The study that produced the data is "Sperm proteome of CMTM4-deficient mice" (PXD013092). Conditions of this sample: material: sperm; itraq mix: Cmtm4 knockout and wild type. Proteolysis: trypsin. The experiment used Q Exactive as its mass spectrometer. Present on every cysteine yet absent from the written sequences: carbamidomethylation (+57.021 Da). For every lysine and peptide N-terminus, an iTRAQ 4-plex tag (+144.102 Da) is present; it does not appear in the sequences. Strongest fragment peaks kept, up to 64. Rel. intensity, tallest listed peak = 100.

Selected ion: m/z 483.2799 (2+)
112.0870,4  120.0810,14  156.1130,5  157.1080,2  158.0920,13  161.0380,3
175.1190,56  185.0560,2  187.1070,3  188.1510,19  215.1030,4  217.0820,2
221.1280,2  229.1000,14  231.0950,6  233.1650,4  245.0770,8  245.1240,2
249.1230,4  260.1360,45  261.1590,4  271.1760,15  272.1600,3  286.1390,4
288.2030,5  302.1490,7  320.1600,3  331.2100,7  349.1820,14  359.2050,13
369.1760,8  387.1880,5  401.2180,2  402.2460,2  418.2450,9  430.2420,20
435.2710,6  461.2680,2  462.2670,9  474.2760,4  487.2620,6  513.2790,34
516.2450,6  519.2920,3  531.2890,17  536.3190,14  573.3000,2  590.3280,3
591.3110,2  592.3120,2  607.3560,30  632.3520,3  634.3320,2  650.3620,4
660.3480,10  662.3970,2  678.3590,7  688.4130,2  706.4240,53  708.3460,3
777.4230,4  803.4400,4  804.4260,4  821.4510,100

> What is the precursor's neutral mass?
Take the m/z, subtract 1.00728, multiply what remains by 2, and you get 964.545 Da.

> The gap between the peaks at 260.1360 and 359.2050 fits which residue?
For a gap of 99.0690, the match is valine (V), with residue mass 99.0684.

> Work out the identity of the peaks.
175.1190: y1
288.2030: y2
435.2710: y3
536.3190: y4
607.3560: y5
706.4240: y6
260.1360: b1
359.2050: b2
430.2420: b3
531.2890: b4
678.3590: b5
157.1080: y1-H2O
158.0920: y1-NH3
271.1760: y2-NH3
418.2450: y3-NH3
519.2920: y4-NH3
590.3280: y5-NH3
688.4130: y6-H2O
513.2790: b4-H2O
660.3480: b5-H2O
331.2100: a2
402.2460: a3
650.3620: a5
474.2760: precursor-H2O^2
221.1280: TF-CO internal
233.1650: FL-CO internal
249.1230: TF internal
261.1590: FL internal
272.1600: VAT internal
302.1490: ATF-H2O internal
320.1600: ATF internal
112.0870: immonium R-NH3
120.0810: immonium F

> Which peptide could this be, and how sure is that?
DVATFLR
Estimated confidence: very high